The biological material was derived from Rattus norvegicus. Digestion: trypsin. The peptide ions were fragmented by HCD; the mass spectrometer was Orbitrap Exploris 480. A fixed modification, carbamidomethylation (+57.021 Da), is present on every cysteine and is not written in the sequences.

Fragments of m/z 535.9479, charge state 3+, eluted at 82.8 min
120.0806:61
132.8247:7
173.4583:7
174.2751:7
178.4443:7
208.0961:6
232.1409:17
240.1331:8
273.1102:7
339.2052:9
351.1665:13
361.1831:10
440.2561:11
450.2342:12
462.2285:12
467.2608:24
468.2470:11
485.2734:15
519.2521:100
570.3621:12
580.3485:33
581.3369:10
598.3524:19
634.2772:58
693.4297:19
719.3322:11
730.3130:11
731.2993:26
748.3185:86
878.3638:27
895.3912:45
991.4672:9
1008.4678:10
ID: QGLSVLLFNDGTEGR, probability 0.99
Elemental formula: C69H112N20O24 | Calculated monoisotopic mass: 1604.8158 Da | Intensity explained: 84% | Bond coverage: 9 of 14 | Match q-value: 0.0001 | Protein: Phosphoacetylglucosamine mutase (Pgm3, A6I1U8) | Measured neutral mass: 1604.822 Da | Stretches of unproven order: Q1-V5, G14-R15
Explained peaks: y2 +GR 232.14; y3 +E 361.18; y4 +T 462.23; y5 +G 519.25; y6 +D 634.28; y7 +N 748.32; y8 +F 895.39; y9 +L 1008.47; b5 485.27; b6 +L 598.35; y7-H2O 730.31; y7-NH3 731.30; y8-NH3 878.36; b5-H2O 467.26; b5-NH3 468.25; b6-H2O 580.35; b6-NH3 581.34; b7-H2O 693.43; a6 570.36; imm. F 120.08